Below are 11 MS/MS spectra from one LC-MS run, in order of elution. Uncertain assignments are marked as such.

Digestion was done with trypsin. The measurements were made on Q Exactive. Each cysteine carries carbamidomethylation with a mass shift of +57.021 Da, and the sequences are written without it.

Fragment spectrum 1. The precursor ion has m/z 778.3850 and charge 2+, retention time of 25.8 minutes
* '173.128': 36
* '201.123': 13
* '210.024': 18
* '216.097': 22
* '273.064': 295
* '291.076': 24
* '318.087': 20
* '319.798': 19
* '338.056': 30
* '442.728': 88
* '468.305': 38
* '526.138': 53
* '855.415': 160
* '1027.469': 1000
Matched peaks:
855.415: y8
1027.469: y10 +GD
201.123: b2 +TV
173.128: a2
216.097: int. TN
First choice: TVTNLGDGQSTYTAK
Match probability: 0.60
Alternatives: n/a

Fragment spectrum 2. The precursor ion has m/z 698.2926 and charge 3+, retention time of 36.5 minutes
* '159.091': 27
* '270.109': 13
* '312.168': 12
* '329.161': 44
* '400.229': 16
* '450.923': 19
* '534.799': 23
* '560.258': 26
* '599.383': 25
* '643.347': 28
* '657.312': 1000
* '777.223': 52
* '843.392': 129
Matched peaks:
400.229: y4
560.258: y5 +C
657.312: y6 +P
329.161: y6++
843.392: y7 +W
312.168: y3-NH3
270.109: int. PGD
159.091: W immonium
First choice: GNPGDYCSPSSQWPCAPGR
Match probability: 0.60
Alternatives: n/a

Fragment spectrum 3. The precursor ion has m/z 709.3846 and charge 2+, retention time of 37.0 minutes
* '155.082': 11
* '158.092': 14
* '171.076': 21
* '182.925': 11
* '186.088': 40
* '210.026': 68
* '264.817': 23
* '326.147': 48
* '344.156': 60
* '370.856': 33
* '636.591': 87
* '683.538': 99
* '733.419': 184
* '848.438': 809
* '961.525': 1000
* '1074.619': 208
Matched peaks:
733.419: y7
848.438: y8 +D
961.525: y9 +I
1074.619: y10 +I
186.088: b2 +NA
344.156: b4 +GT
326.147: b4-H2O
158.092: a2
First choice: NAGTIIDSGTVITR
Match probability: 0.90
Alternatives: n/a

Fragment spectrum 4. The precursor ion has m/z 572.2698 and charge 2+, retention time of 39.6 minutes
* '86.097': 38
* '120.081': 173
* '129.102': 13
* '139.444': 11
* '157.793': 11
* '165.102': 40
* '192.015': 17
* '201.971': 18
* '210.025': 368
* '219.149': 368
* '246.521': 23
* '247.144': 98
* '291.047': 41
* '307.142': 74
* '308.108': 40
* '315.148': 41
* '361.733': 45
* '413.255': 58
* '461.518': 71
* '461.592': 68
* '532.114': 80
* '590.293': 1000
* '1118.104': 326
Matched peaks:
307.142: y2 +CK
590.293: y5 +PSV
247.144: b2 +FV
129.102: y1-H2O
219.149: a2
308.108: int. FC
120.081: F immonium
First choice: FVFCPSVCK
Match probability: 0.85
Alternatives: n/a

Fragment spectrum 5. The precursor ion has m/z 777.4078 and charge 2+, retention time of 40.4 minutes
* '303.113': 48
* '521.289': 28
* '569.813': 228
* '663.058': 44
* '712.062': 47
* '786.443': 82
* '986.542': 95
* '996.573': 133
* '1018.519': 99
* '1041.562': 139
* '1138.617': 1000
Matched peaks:
786.443: y7
1041.562: y10 +PSA
521.289: y10++
1138.617: y11 +P
569.813: y11++
303.113: b3 +MGN
First choice: MGNLPPSAGAQLEIR
Match probability: 0.90
Alternatives: n/a

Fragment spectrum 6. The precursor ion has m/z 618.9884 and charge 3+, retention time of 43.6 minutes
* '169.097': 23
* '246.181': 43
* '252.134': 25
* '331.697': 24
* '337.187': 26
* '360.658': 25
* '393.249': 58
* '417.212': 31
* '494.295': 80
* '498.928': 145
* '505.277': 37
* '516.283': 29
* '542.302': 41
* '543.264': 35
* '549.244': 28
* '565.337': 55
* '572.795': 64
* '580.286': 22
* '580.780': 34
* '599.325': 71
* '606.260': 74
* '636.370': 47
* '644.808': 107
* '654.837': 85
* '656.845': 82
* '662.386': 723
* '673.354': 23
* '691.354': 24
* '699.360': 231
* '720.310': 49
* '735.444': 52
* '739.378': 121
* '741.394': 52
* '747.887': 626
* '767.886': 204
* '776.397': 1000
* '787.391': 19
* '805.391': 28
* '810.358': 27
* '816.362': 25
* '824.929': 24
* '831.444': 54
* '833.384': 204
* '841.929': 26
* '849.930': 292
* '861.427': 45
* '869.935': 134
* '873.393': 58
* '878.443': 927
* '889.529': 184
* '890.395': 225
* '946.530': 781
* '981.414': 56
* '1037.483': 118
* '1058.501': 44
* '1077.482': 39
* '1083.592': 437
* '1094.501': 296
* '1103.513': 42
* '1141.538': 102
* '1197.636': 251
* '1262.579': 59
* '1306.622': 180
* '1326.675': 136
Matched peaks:
246.181: y2 +VK
393.249: y3 +F
494.295: y4 +T
565.337: y5 +A
662.386: y6 +P
331.697: y6++
946.530: y9 +GNL
1083.592: y10 +H
542.302: y10++
1197.636: y11 +N
599.325: y11++
1326.675: y12 +E
699.360: y13++ +A
747.887: y14++ +P
776.397: y15++ +G
849.930: y16++ +F
878.443: y17++ +G
805.391: b16++
654.837: y12-H2O++
739.378: y14-NH3++
767.886: y15-NH3++
869.935: y17-NH3++
169.097: int. PA
417.212: int. PATF
516.283: int. PATFV
549.244: int. PAENH
606.260: int. PAENHG
First choice: VGFGPAENHGNLPATFVK
Match probability: 0.99
Alternatives: n/a

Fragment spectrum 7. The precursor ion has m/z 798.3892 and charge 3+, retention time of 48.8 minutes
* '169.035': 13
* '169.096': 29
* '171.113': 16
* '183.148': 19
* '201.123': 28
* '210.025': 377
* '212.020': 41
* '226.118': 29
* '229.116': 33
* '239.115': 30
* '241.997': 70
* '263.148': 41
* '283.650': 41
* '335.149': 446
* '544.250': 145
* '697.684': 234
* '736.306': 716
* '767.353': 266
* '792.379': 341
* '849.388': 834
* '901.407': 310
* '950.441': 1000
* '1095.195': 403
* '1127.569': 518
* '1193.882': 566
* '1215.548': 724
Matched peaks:
335.149: y2 +CR
736.306: y6
849.388: y7 +I
950.441: y8 +T
544.250: y9++ +H
1215.548: y11 +GA
171.113: b2 +GL
792.379: precursor-H2O+++
201.123: int. VT
229.116: int. LD
239.115: int. HT
First choice: GLDDHDLVTLVGAHTIGQTDCR
Match probability: 0.90
Alternatives: n/a

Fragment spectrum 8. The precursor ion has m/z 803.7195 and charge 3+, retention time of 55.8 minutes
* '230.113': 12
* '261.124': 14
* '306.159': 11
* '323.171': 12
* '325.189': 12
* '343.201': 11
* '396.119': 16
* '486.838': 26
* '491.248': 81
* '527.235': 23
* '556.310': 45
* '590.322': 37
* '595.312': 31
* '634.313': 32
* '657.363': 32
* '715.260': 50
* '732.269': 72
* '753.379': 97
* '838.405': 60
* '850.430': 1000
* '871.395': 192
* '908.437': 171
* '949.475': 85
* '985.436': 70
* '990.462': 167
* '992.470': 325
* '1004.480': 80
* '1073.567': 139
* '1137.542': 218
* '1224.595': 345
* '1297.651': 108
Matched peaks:
491.248: y5
590.322: y6 +V
753.379: y7 +Y
850.430: y8 +P
1224.595: y11 +TCL
732.269: b6
261.124: int. PY
343.201: int. GLAT
First choice: EECANQLVGLATCLPYVSGEAK
Match probability: 0.90
Alternatives: n/a

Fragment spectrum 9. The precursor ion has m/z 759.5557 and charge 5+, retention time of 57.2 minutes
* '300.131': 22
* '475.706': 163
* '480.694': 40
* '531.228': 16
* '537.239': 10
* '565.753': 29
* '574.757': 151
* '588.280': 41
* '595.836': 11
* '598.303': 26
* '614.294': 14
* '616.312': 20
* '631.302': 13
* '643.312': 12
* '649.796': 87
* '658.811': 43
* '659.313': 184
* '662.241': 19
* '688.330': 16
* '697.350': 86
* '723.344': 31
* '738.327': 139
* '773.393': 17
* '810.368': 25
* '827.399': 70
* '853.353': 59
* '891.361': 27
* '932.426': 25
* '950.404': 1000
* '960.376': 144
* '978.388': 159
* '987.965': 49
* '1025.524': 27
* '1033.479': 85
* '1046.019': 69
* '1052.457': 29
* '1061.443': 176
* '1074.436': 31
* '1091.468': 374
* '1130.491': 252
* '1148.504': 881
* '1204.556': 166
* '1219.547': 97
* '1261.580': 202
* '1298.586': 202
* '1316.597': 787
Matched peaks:
738.327: y6
853.353: y7 +D
950.404: y8 +P
475.706: y8++
1148.504: y10 +PT
574.757: y10++
1219.547: y11 +A
1316.597: y12 +P
658.811: y12++
987.965: y19++
662.241: b5
891.361: b7 +TQ
978.388: b8 +S
1091.468: b9 +L
1204.556: b10 +I
1261.580: b11 +G
631.302: b11++
723.344: b13++ +LA
1130.491: y10-H2O
565.753: y10-H2O++
1298.586: y12-H2O
649.796: y12-H2O++
960.376: b8-H2O
480.694: b8-H2O++
1074.436: b9-NH3
537.239: b9-H2O++
300.131: int. GGNA
588.280: int. PYVGGN
First choice: DKEECTQSLIGLATCLPYVGGNAPAPTPDCCTGLK
Match probability: 0.90
Alternatives: n/a

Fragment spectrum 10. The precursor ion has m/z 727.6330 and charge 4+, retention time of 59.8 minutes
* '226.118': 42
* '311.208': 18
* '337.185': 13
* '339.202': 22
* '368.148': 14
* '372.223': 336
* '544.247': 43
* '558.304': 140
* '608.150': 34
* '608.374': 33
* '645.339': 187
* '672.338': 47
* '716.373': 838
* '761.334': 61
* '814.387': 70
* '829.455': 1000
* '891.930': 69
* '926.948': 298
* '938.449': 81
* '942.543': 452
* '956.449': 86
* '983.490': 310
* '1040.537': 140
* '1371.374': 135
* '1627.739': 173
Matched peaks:
372.223: y3 +PQK
558.304: y4 +W
645.339: y5 +S
716.373: y6 +A
829.455: y7 +L
942.543: y8 +I
956.449: b10
814.387: b16++
926.948: b19++ +PGA
983.490: b20++ +L
226.118: int. PQ
339.202: int. PGAL
First choice: GPSGSCPSILKPDLM[Oxidation]APGALILASWPQK
Match probability: 0.90
Alternatives: n/a

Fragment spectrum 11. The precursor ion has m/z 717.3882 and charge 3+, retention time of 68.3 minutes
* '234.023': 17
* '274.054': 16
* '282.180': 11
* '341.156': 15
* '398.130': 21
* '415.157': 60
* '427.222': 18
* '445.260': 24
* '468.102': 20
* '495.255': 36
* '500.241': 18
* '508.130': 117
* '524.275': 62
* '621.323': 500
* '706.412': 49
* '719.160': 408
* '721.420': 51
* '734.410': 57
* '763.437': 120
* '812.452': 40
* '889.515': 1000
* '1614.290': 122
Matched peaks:
495.255: y4
721.420: y6 +LI
889.515: y8 +PA
445.260: y8++
763.437: y14++
415.157: b4
398.130: b4-NH3
282.180: int. LPA
524.275: int. PPTLD
621.323: int. PPPTLD
First choice: ANNDIPPPTLDLPALINSFK
Match probability: 0.90
Alternatives: n/a